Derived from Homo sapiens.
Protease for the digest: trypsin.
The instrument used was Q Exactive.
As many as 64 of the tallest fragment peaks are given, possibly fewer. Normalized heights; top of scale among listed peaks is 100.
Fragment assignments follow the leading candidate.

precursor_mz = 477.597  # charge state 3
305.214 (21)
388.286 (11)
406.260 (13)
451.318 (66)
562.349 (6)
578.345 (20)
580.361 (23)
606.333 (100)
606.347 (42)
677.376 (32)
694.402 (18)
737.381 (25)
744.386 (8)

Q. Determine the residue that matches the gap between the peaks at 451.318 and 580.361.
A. Subtraction gives 129.043, which matches the residue mass of glutamate (E) (129.043).

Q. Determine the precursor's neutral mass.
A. 1429.769 Da, from (m/z − 1.00728) × 3.

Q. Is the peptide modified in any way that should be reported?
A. Yes - a TMTpro tag on the N-terminus and a TMTpro tag on K7.

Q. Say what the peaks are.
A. 305.214 [tag ion] | 406.260 [b1] | 451.318 [y1] | 562.349 [y2-H2O] | 578.345 [a3] | 580.361 [y2] | 677.376 [y3-NH3] | 694.402 [y3] | 737.381 [b4]

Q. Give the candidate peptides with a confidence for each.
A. [TMTpro]-TAEMNEK[TMTpro] - 99%

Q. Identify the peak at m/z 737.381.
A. What appears at m/z 737.381 is b4, namely the first 4 residues (TAEM), charge 1+.

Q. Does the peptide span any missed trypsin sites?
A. None.

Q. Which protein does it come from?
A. SWI/SNF-related matrix-associated actin-dependent regulator of chromatin subfamily A member 5 (SMARCA5, O60264), residues 685 to 691.